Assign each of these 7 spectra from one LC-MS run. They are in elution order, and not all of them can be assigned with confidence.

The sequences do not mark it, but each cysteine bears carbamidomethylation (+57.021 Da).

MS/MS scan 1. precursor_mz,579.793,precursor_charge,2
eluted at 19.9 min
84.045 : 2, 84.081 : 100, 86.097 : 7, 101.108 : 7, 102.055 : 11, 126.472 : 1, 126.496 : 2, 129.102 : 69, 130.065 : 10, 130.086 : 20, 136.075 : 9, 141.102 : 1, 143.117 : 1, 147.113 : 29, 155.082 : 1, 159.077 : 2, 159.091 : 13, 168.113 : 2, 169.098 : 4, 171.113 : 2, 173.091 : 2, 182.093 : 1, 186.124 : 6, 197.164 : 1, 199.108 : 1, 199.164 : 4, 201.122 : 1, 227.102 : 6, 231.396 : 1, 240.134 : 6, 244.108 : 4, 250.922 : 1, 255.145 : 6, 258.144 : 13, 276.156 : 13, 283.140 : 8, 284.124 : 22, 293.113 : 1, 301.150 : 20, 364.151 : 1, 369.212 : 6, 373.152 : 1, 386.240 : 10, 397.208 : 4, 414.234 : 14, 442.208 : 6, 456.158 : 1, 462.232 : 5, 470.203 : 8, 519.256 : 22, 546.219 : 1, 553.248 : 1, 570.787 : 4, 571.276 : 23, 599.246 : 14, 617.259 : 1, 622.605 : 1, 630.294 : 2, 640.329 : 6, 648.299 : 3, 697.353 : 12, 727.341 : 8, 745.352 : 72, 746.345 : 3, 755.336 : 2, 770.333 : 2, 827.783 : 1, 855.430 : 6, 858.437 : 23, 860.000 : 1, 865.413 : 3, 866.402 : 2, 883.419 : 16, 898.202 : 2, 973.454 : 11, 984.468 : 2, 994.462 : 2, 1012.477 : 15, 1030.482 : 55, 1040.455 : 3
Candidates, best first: {"KGDLPEGWEK": "confident"}
PTMs: none
Elemental formula: C52H79N13O17
Theoretical neutral mass: 1157.5717 Da
Protein: Transketolase (SMACR_04018, A0A8S8ZPE7)
Taxon: Sordaria macrospora
Matched peaks: 84.081 (K-NH3 immonium), 745.352 (y6), 129.102 (y1-H2O), 1030.482 (y9), 147.113 (y1), 858.437 (y7), 571.276 (precursor-NH3^2), 519.256 (y4), 284.124 (b3-NH3), 301.150 (b3), 130.086 (y1-NH3), 1012.477 (b9), 599.246 (internal PEGWE), 414.234 (b4), 276.156 (y2), 159.091 (W immonium), 258.144 (y2-H2O), 697.353 (b7), 973.454 (y8), 102.055 (E immonium), 386.240 (a4), 283.140 (b3-H2O), 727.341 (y6-H2O), 470.203 (internal PEGW), 86.097 (L/I immonium), 101.108 (a1), 640.329 (b6), 227.102 (internal PE), 186.124 (b2), 462.232 (y3), 169.098 (b2-NH3), 570.787 (precursor-H2O^2), 397.208 (b4-NH3), 244.108 (internal GW), 865.413 (b8-H2O), 648.299 (y5), 84.045 (E-H2O immonium), 994.462 (b9-H2O), 168.113 (b2-H2O), 630.294 (y5-H2O), 866.402 (b8-NH3), 373.152 (internal EGW), 199.108 (internal PE-CO)

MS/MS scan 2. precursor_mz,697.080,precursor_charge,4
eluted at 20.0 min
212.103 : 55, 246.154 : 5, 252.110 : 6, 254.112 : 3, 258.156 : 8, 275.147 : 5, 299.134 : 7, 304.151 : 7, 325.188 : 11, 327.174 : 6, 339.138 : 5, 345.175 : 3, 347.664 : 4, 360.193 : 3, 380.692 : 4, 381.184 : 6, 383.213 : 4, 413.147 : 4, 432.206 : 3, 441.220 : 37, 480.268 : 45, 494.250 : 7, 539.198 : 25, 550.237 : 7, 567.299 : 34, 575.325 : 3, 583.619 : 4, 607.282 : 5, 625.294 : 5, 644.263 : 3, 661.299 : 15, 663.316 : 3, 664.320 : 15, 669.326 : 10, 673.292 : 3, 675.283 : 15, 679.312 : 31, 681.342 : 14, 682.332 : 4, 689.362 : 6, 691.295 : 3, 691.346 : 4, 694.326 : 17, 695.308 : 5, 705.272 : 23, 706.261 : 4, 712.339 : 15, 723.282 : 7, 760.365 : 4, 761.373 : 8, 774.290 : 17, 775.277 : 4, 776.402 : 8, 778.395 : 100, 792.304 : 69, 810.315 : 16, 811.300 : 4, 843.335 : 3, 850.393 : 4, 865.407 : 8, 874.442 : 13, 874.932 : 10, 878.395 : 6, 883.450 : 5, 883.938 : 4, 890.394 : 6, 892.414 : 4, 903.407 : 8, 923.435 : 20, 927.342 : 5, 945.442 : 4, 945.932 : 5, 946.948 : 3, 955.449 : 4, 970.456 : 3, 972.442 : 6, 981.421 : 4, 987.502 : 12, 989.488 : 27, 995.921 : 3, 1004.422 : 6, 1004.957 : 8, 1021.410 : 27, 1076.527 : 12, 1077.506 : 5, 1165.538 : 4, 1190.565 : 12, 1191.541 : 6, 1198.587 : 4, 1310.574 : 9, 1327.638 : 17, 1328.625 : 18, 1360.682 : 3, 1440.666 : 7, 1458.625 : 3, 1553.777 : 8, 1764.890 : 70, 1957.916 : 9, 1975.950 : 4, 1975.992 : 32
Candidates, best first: {"RTS(+79.97)NPSSPNPNLIHNSPNPNSPHAR": "fairly confident"}
PTMs: phosphorylation on S3
Elemental formula: C112H178N41O41P
Theoretical neutral mass: 2784.2842 Da
Protein: Uncharacterized protein (SMACR_04152, A0A8S8ZQK9)
Taxon: Sordaria macrospora
Matched peaks: 778.395 (y7), 1764.890 (y16), 792.304 (b7-H2O), 212.103 (internal NP), 480.268 (y4), 441.220 (b4-H3PO4), 567.299 (y5), 1975.992 (y18), 1021.410 (b9), 989.488 (y9), 539.198 (b4), 705.272 (b6-H2O), 923.435 (b9-H3PO4), 1327.638 (y12), 810.315 (b7), 664.320 (y12^2), 712.339 (b7-H3PO4), 681.342 (y6), 1076.527 (y10), 1190.565 (y11), 325.188 (internal PNL), 258.156 (b2), 761.373 (y7-NH3), 1553.777 (y14), 1440.666 (b13-H2O), 723.282 (b6), 299.134 (internal NPS), 890.394 (b16-NH3^2), 327.174 (b3-H3PO4), 252.110 (internal HN), 381.184 (y7-NH3^2), 607.282 (internal PNPNSP), 275.147 (y5-H2O^2), 246.154 (y2), 339.138 (internal HNS), 383.213 (y3), 380.692 (y7-H2O^2), 706.261 (b6-NH3), 1360.682 (b13-H3PO4), 673.292 (b12^2)

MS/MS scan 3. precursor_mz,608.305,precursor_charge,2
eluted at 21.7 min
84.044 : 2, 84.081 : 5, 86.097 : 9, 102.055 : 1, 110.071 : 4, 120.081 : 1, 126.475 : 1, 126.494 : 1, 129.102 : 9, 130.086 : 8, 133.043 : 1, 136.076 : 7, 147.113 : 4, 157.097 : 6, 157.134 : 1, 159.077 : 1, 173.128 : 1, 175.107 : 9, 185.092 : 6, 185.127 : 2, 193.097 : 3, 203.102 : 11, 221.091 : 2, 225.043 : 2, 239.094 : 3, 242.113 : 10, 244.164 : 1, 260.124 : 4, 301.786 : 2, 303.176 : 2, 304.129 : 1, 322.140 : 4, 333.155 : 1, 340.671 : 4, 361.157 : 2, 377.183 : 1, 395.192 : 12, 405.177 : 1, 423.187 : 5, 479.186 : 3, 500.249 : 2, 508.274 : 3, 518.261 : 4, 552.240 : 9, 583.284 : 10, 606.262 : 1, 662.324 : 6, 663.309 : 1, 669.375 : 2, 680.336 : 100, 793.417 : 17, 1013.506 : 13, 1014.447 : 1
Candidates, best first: {"TTGYLPPND(-18.01)GAK": "fairly confident"}
PTMs: dehydration on D9
Elemental formula: C54H82N14O18
Theoretical neutral mass: 1214.5932 Da
Protein: Malate dehydrogenase (SMACR_07106, A0A8S8ZPP0)
Taxon: Sordaria macrospora
Matched peaks: 680.336 (y7), 793.417 (y8), 1013.506 (y10), 395.192 (a4), 203.102 (b2), 583.284 (y6), 242.113 (b3-H2O), 86.097 (L/I immonium), 175.107 (a2), 129.102 (y1-H2O), 130.086 (y1-NH3), 136.076 (Y immonium), 662.324 (y7-H2O), 185.092 (b2-H2O), 423.187 (b4), 84.081 (K-NH3 immonium), 260.124 (b3), 518.261 (b5-H2O), 322.140 (internal TGY), 147.113 (y1), 340.671 (y7^2), 193.097 (internal GY-CO), 221.091 (internal GY), 405.177 (b4-H2O), 159.077 (internal TG), 304.129 (internal TGY-H2O), 663.309 (y7-NH3)

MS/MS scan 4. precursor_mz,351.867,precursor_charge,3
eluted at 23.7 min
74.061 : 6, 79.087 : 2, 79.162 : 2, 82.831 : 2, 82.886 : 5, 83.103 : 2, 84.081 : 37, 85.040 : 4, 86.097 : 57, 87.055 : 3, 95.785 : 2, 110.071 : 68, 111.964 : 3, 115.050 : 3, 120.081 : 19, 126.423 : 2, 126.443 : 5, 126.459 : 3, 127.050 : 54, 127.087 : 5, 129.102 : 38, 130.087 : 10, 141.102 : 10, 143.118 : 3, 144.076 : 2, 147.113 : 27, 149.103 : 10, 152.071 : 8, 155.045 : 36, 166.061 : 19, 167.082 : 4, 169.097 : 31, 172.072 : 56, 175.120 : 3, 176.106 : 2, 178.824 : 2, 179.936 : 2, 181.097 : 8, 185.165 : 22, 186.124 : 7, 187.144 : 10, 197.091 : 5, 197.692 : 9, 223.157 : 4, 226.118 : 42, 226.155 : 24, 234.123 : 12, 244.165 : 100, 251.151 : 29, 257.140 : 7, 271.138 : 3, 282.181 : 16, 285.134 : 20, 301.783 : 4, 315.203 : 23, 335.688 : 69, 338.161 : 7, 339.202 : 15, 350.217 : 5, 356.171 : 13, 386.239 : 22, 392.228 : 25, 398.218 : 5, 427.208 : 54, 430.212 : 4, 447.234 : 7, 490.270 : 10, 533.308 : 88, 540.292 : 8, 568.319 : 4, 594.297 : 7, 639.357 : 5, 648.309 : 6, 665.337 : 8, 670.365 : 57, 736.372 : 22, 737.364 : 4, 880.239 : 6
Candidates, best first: {"GNVIHFAAPK": "confident"}
PTMs: none
Elemental formula: C49H76N14O12
Theoretical neutral mass: 1052.5767 Da
Protein: Nascent polypeptide-associated complex subunit beta (SMACR_02877, A0A8S8ZTW5)
Taxon: Sordaria macrospora
Matched peaks: 244.165 (y2), 533.308 (y5), 335.688 (y6^2), 110.071 (H immonium), 670.365 (y6), 86.097 (L/I immonium), 172.072 (b2), 427.208 (internal HFAA), 129.102 (y1-H2O), 84.081 (K-NH3 immonium), 155.045 (b2-NH3), 169.097 (internal AP), 251.151 (internal IH), 147.113 (y1), 392.228 (y7^2), 226.155 (y2-H2O), 315.203 (y3), 386.239 (y4), 285.134 (internal HF), 120.081 (F immonium), 356.171 (internal HFA), 141.102 (internal AP-CO), 130.087 (y1-NH3), 490.270 (y9-NH3^2), 257.140 (internal HF-CO), 74.061 (y1^2), 350.217 (internal VIH), 398.218 (internal IHF), 223.157 (internal IH-CO), 87.055 (N immonium), 271.138 (b3), 144.076 (a2)

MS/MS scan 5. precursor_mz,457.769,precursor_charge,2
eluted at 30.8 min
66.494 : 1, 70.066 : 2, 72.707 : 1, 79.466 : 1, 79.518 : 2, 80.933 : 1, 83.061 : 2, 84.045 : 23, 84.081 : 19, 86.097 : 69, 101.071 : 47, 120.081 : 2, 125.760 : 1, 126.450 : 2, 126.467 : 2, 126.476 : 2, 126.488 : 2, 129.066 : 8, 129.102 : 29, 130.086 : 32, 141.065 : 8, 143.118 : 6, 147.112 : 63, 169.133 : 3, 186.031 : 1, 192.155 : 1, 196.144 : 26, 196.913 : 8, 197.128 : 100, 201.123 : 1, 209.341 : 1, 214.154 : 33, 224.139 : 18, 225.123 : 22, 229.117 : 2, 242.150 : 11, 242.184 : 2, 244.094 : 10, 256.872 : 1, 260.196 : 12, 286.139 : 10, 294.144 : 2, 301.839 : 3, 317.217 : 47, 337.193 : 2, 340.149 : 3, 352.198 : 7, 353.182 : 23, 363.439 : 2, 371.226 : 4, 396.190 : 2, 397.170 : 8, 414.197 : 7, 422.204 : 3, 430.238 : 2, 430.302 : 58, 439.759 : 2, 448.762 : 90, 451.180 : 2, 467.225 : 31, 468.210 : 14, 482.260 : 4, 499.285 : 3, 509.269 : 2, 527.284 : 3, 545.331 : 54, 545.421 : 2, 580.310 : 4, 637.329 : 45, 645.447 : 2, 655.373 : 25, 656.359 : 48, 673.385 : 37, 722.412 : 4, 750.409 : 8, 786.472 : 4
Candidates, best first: {"QLQDLGIK": "confident"}
PTMs: none
Elemental formula: C40H71N11O13
Theoretical neutral mass: 913.5233 Da
Protein: Triosephosphate isomerase (SMACR_02004, A0A8S8ZJU5)
Taxon: Sordaria macrospora
Matched peaks: 448.762 (precursor-H2O^2), 86.097 (L/I immonium), 147.112 (y1), 430.302 (y4), 545.331 (y5), 656.359 (y6-NH3), 317.217 (y3), 101.071 (a1), 637.329 (b6-H2O), 673.385 (y6), 214.154 (a2), 130.086 (y1-NH3), 467.225 (b4-H2O), 129.102 (y1-H2O), 655.373 (y6-H2O), 84.045 (Q-NH3 immonium), 353.182 (b3-NH3), 225.123 (b2-NH3), 84.081 (K-NH3 immonium), 224.139 (b2-H2O), 468.210 (b4-NH3), 260.196 (y2), 242.150 (b2), 286.139 (internal DLG), 244.094 (internal QD), 750.409 (b7-H2O), 414.197 (internal QDLG), 352.198 (b3-H2O), 786.472 (y7), 580.310 (b5-H2O), 242.184 (y2-H2O), 337.193 (y6^2), 229.117 (internal DL), 201.123 (internal DL-CO)

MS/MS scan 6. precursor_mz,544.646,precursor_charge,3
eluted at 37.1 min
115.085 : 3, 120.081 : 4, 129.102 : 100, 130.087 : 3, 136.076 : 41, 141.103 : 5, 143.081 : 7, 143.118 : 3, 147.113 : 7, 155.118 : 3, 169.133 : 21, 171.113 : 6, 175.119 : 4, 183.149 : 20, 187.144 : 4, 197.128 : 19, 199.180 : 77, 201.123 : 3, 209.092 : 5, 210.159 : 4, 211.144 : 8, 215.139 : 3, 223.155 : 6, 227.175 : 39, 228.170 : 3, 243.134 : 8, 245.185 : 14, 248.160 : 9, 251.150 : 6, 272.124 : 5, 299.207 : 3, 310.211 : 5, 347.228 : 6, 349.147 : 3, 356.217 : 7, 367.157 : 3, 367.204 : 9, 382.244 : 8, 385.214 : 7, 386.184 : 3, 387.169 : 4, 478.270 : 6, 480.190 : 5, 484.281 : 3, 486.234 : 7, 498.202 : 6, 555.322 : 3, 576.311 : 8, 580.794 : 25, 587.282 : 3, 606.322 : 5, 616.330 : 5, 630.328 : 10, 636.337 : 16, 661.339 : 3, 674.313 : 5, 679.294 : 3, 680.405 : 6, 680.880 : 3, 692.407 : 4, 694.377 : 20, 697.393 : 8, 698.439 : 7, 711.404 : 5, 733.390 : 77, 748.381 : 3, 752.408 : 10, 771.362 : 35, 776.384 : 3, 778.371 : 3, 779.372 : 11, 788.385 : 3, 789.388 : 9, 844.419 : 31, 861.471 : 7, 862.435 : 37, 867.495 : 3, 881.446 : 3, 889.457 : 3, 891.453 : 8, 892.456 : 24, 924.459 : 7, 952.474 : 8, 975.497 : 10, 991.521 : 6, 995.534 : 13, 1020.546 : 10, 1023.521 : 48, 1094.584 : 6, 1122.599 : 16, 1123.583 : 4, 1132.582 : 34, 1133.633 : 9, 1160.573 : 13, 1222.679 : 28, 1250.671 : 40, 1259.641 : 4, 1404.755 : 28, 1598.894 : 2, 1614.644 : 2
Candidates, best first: {"KVAAELGDRPNVHIL": "fairly confident"}
PTMs: none
Elemental formula: C72H122N22O21
Theoretical neutral mass: 1630.9155 Da
Protein: Short chain dehydrogenase (SMACR_01191, A0A8S8ZXZ9)
Taxon: Sordaria macrospora
Matched peaks: 1250.671 (b12), 227.175 (y2-H2O), 1404.755 (y13), 1222.679 (a12), 694.377 (b13^2), 245.185 (y2), 1133.633 (y10), 576.311 (b11^2), 382.244 (y3), 211.144 (b2-NH3), 141.103 (b3-H2O^2), 210.159 (b2-H2O), 692.407 (y6), 228.170 (b2), 299.207 (b3)

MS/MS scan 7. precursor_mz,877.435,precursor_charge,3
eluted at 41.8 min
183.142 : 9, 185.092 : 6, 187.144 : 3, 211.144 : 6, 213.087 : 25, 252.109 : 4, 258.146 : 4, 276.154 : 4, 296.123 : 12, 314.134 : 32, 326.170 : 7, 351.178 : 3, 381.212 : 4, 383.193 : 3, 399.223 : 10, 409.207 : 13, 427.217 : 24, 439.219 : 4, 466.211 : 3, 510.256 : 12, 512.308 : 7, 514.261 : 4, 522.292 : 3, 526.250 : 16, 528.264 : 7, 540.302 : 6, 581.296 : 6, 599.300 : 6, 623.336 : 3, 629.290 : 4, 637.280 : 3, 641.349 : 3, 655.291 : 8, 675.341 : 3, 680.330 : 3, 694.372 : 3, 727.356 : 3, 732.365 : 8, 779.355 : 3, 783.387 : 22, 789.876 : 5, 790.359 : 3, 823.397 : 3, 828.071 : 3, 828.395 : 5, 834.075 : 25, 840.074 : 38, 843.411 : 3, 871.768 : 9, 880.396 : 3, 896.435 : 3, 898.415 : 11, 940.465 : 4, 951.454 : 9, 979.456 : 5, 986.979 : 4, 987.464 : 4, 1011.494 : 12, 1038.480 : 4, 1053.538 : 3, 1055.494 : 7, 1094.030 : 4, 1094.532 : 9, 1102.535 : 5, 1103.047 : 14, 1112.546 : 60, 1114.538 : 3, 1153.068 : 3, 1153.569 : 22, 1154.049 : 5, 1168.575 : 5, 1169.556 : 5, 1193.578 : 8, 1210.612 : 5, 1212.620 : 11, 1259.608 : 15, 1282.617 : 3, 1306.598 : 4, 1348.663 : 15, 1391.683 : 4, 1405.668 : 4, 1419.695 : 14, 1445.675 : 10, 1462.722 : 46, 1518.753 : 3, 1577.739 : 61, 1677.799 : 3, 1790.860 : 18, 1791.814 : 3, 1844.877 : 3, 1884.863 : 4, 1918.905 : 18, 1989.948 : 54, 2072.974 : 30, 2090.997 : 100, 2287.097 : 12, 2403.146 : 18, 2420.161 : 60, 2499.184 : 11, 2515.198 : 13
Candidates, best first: {"IPDTLTAQNVN(+0.98)NHVTLDKESYEK": "leaning", "IPDTLTAQNVNN(+0.98)HVTLDKESYEK": "doubtful"}
Protein: Uncharacterized protein (SMACR_06292, A0A8S8ZWH9)
Taxon: Sordaria macrospora
Matched peaks under the best match: 2090.997 (y18), 1577.739 (y13), 1112.546 (y9), 2420.161 (y21), 1989.948 (y17), 1462.722 (y12), 314.134 (internal PDT), 2072.974 (y18-H2O), 213.087 (internal PD), 427.217 (b4), 783.387 (y6), 1918.905 (y16), 1790.860 (y15), 2403.146 (y21-NH3), 526.250 (y4), 1348.663 (y11), 1419.695 (b13), 409.207 (b4-H2O), 296.123 (internal PDT-H2O), 2287.097 (y20-H2O), 1011.494 (y8), 898.415 (y7), 2499.184 (y22-H2O), 1445.675 (y12-NH3), 399.223 (a4), 951.454 (y16-NH3^2), 1094.532 (y9-H2O), 871.768 (precursor-NH3^3), 655.291 (y5), 512.308 (a5), 528.264 (internal PDTLT), 326.170 (b3), 211.144 (b2), 599.300 (internal PDTLTA), 540.302 (b5), 185.092 (internal PD-CO), 1169.556 (b21-NH3^2), 1168.575 (b11), 1102.535 (y19^2), 276.154 (y2), 1391.683 (a13), 258.146 (y2-H2O), 439.219 (y3), 252.109 (internal NH), 1094.030 (y19-NH3^2), 623.336 (b6-H2O), 522.292 (b5-H2O), 641.349 (b6), 383.193 (y6-H2O^2), 351.178 (internal NHV), 1282.617 (b12), 880.396 (y7-H2O), 694.372 (b7-H2O), 1153.068 (y20^2), 1518.753 (b14), 637.280 (y5-H2O)

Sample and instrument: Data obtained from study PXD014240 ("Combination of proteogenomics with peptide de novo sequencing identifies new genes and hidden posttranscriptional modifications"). The biological material was derived from Sordaria macrospora. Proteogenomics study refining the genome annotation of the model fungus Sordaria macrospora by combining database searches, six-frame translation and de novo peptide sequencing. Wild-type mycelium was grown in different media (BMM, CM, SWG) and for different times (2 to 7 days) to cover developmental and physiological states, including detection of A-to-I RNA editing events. Conditions of this sample: strain: R19027 (wild type); genotype: wild type; genome: PRJNA391581; material: mycelium; time: 7 days; medium: BMM liquid medium; method: trypsin digestion, pH 8. Digestion protease: trypsin.